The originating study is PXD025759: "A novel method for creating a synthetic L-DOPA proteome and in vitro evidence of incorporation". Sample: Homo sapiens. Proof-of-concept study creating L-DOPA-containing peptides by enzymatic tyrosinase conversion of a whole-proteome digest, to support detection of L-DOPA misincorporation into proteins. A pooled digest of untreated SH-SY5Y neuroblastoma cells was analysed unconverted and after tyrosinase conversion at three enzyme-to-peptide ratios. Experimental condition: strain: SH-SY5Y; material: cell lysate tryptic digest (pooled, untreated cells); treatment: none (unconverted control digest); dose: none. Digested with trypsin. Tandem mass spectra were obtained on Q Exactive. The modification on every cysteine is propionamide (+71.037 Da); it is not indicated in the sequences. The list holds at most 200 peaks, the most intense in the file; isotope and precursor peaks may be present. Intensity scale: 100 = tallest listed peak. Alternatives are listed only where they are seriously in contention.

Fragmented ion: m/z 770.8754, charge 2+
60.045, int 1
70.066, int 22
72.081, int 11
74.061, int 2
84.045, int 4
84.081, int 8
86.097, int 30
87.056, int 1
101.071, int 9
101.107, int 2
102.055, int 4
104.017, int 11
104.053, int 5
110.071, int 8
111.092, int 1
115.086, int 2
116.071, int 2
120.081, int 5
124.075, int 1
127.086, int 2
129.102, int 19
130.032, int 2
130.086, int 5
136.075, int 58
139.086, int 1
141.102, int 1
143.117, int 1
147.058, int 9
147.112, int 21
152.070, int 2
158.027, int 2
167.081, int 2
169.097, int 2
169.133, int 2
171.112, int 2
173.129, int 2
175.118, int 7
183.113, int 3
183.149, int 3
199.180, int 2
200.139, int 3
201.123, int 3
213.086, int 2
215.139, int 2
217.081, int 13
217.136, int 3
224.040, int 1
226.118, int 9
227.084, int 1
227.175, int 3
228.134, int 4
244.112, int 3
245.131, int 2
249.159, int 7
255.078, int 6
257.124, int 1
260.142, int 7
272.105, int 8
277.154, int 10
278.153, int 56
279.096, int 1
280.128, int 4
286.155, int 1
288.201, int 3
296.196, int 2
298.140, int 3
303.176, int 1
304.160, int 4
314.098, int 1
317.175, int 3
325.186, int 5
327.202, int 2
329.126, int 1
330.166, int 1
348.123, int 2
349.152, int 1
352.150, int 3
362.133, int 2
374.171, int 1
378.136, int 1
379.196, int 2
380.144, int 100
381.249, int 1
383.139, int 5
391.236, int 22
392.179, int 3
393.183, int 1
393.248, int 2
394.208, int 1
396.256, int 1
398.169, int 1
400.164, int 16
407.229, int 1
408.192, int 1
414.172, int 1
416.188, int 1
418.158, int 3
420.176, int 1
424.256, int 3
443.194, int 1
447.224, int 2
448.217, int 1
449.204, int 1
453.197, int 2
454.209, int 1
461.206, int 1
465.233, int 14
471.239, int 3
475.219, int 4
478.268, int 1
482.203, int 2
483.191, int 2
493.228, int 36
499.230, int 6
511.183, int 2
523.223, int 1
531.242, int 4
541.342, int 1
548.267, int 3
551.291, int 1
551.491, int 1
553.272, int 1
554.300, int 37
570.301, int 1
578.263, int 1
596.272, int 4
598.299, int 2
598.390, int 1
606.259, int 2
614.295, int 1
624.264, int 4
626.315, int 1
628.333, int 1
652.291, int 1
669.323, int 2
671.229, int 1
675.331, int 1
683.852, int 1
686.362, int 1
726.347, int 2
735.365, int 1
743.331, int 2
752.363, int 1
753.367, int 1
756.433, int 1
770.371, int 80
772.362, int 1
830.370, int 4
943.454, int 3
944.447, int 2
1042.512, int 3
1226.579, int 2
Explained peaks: y1+ at 175.118, y2+ at 304.160, y4+ at 596.272, y5+ at 743.331, y6+ at 830.370, y7+ at 943.454, y8+ at 1042.512, y11++ at 683.852, b2+ at 272.105, b3+ at 400.164, b4+ at 499.230, b5+ at 598.299, y10-H2O++ at 626.315, y11-NH3++ at 675.331, b3-NH3+ at 383.139, b4-NH3+ at 482.203, a1+ at 147.058, a2+ at 244.112, a4+ at 471.239, a5+ at 570.301, int(PQV) at 325.186, int(QVV) at 327.202, int(SFY) at 398.169, int(PQVV) at 424.256, imm(S) at 60.045, imm(P) at 70.066, imm(V) at 72.081, imm(E-H2O) at 84.045, imm(L/I) at 86.097, imm(Q) at 101.071, imm(E) at 102.055, imm(F) at 120.081, imm(Y) at 136.075
Suggested sequence: CPQVVISFYEER - confident, 99%
Modifications: only the fixed ones | Elemental formula: C69H105N17O21S | Explained intensity: 27% | Backbone bonds with an ion: 10 of 11 | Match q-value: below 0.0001 | Observed mass: 1539.736 Da